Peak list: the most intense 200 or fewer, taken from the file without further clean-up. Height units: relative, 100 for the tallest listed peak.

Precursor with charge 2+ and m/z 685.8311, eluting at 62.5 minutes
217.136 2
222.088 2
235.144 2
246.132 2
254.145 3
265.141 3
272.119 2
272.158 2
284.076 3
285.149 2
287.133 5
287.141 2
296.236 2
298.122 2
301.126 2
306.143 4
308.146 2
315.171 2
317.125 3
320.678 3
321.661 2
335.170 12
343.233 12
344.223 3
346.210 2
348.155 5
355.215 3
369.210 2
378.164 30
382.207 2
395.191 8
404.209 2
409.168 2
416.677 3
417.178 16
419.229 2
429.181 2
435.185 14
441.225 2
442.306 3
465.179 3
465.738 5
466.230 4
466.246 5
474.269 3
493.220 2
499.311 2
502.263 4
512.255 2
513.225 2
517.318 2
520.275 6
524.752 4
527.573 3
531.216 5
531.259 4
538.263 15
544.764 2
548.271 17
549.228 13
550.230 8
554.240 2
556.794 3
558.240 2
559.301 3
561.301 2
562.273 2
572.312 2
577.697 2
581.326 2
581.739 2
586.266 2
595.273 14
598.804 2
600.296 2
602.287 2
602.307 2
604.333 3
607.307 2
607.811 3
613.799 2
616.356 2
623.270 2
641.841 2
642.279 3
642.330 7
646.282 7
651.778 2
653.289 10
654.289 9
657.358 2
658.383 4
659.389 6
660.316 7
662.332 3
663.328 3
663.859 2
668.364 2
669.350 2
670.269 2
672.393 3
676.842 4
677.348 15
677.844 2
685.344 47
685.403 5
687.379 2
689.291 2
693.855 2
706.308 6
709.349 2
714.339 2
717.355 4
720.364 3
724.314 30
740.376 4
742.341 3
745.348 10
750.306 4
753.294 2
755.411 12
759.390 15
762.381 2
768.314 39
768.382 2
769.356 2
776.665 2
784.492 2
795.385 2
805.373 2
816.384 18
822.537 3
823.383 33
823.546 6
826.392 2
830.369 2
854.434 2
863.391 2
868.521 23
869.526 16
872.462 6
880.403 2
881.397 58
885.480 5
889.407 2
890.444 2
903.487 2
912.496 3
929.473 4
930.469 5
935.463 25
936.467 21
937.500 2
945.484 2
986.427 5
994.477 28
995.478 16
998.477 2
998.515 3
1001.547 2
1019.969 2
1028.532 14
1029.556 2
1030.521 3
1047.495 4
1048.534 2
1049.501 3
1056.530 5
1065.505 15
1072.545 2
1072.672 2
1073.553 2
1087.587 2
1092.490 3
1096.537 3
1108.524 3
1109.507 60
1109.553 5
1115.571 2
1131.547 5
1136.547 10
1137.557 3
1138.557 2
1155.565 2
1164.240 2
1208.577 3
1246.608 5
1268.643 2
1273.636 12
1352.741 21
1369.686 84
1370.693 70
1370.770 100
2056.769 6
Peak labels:
395.191  y3 +M(+15.99)TK
466.230  y4 +A
595.273  y5 +E
724.314  y6 +E
823.383  y7 +V
1065.505  y9 +EL
1136.547  y10 +A
306.143  b3 +SFA
435.185  b4 +E
548.271  b5 +L
378.164  y3-NH3
660.316  y6-CH4SO
706.308  y6-H2O
759.390  y7-CH4SO
805.373  y7-H2O
1047.495  y9-H2O
1072.545  y10-CH4SO
417.178  b4-H2O
520.275  a5
1073.553  y10-CH4SO+i
1137.557  y10+i
1138.557  y10+2i
Putative IDs:
1. SFAELVEEAM(+15.99)TK	near certain
Modifications: oxidation on M10
Chemical formula: C59H95N13O22S
Monoisotopic mass: 1369.6435 Da
Backbone bonds with an ion: 8 of 11
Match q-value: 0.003
Residues whose order the peaks leave open: S1-F2, M10-K12

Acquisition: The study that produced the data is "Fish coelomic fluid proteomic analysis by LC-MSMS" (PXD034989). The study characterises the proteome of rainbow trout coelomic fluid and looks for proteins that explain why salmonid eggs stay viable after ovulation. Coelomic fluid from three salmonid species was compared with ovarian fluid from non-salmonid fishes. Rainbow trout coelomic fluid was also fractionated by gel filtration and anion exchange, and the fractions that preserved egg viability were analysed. The peptides result from digestion with trypsin. Run on timsTOF Pro.